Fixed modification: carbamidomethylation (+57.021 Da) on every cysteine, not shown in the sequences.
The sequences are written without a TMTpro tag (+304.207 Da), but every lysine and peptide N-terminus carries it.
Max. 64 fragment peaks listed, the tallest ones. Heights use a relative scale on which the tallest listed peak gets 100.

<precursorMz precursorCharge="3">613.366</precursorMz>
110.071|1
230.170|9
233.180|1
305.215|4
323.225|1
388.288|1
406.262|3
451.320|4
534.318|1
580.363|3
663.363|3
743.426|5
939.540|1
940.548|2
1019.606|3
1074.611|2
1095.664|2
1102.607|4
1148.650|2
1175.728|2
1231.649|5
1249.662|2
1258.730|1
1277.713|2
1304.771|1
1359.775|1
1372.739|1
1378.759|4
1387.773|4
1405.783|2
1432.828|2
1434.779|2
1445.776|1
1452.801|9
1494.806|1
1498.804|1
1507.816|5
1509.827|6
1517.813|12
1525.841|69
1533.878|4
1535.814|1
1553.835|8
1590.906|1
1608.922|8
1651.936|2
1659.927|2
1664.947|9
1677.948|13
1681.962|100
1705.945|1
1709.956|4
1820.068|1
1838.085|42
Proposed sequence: TQEKYEK
Probability correct: 0.90
PTMs: only the fixed ones; Chemical formula: C64[13C]21H139N13[15N]6O24; Intensity explained: 21%; Backbone bonds with an ion: 6 of 6; Protein match: Protein kinase C and casein kinase substrate in neurons protein 1 (Pacsin1, Q9Z0W5); Precursor neutral mass: 1837.076 Da; Residues whose order the peaks leave open: none
Peaks accounted for: y1 451.32, y2 580.36, y3 743.43, y4 1175.73, y5 1304.77, y6 1432.83, b1 406.26, b2 534.32, b3 663.36, b4 1095.66, b5 1258.73, b6 1387.77, a6 1359.78, precursor 1838.09, whole tag 305.22

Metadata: In terms of species, the sample is from Rattus norvegicus. Experimental condition: material: hippocampus; time: young adult (8 weeks old at start); tmt mix: ethanol gavage and water gavage rats; fraction: 5. enzyme=trypsin. Analysis was carried out on Q Exactive HF.